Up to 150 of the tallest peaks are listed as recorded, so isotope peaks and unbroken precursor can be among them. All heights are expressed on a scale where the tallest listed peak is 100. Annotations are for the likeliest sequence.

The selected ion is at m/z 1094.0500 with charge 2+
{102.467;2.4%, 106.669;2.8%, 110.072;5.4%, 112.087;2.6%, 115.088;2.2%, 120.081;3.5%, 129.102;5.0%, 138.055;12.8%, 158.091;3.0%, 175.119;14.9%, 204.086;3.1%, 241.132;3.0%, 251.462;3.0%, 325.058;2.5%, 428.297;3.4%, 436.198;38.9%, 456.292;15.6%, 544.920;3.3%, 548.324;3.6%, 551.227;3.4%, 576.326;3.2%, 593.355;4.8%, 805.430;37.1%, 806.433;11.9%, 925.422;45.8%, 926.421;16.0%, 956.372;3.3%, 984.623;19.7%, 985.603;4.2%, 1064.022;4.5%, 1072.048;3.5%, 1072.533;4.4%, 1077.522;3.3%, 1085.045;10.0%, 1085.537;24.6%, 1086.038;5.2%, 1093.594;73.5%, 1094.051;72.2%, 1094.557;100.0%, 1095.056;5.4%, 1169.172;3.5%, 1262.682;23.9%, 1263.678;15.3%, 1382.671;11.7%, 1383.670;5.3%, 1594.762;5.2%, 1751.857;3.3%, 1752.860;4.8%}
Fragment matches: y1 +R 175.12, y3 +TC[+57.0215] 436.20, y4 +D 551.23, y8 925.42, y12 1382.67, y14 +PD 1594.76, b4 456.29, b5 +H 593.36, b7 +PD 805.43, b11 1262.68, y1-NH3 158.09, b5-NH3 576.33, a4 428.30, p-H2O++ 1085.05, p-NH3++ 1085.54, p++ 1094.05, imm. H 110.07, imm. R-NH3 112.09, imm. F 120.08, b7 iso1 806.43, y8 iso1 926.42, p-NH3++ iso1 1086.04, p++ iso1 1094.56, p++ iso2 1095.06, b11 iso1 1263.68, y12 iso1 1383.67
Match: VVTRHPDLKTDGFGIDTC[+57.0215]R
ID confidence: probable
Alternatives: none in contention
Modified residues: carbamidomethylation on C18
Share of listed intensity explained: 74%
Backbone bonds with an ion: 7 of 18
Protein: Calpain small subunit 1 (CAPNS1, P04632)
Organism: Homo sapiens
Observed mass: 2186.085 Da
Order taken from the database: V1-R4, P6-D7, L8-D11, G12-I15, T17-C18

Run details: The specimen is from Homo sapiens. The proteins had been digested by trypsin. Fragmentation method: HCD.